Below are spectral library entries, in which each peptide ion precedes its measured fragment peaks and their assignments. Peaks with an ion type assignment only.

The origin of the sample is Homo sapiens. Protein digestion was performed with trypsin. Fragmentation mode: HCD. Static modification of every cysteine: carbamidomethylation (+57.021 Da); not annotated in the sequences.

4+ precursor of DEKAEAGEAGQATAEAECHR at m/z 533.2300
101.07 55 imm(Q)
102.06 92 imm(E)
110.07 92 imm(H)
133.04 17 imm(C(cam))
175.12 100 y1+
201.09 34 y4+++
217.08 26 a2+
245.08 20 b2+
257.12 35 int AGQ
258.11 18 int EAG
312.18 18 y2+
336.65 16 y5++
355.16 19 b3-H2O+
392.16 16 y6-H2O++
436.69 23 y7++
444.21 18 b4+
472.21 43 y3+
487.21 20 y8++
522.73 18 y9++
578.25 17 y10-NH3++
601.25 41 y4+
644.29 15 b6+
672.29 95 y5+
701.30 24 b7+
801.33 59 y6+
830.35 29 b8+
872.37 53 y7+
973.42 32 y8+
1044.45 26 y9+
Posterior probability: 0.90

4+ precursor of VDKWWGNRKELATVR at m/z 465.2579
102.06 17 imm(E)
158.09 10 y1-NH3+
159.09 43 imm(W)
175.12 65 y1+
187.11 26 a2+
215.10 10 b2+
274.19 11 y2+
375.24 22 y3+
430.21 13 int DKW
435.20 10 b7-NH3++
446.27 27 y4+
559.36 21 y5+
563.82 10 y10-NH3++
572.33 56 y10++
656.86 15 y11-NH3++
665.37 100 y11++
688.40 14 y6+
749.90 16 y12-NH3++
758.41 80 y12++
758.91 84 y12++ M+1
816.49 10 y7+
Posterior probability: 0.99

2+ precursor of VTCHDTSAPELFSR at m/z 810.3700
120.08 7 imm(F)
133.04 25 imm(C(cam))
173.13 7 a2+
175.12 34 y1+
183.11 6 b2-H2O+
201.12 12 b2+
253.09 22 int HD
262.15 18 y2+
298.10 30 int CH
343.14 24 b3-H2O+
409.22 14 y3+
413.12 15 int CHD
470.22 14 a4+
498.21 14 b4+
514.17 12 int TCHD
522.30 20 y4+
613.24 36 b5+
630.30 45 y11++
710.32 23 y12++
714.29 15 b6+
748.40 77 y6+
760.84 18 y13++
761.35 22 y13++ M+1
783.30 6 b7-H2O+
819.44 33 y7+
854.34 17 b8-H2O+
872.36 15 b8+
906.47 53 y8+
1007.51 79 y9+
1122.54 100 y10+
1259.60 31 y11+
1419.62 7 y12+
Posterior probability: 0.90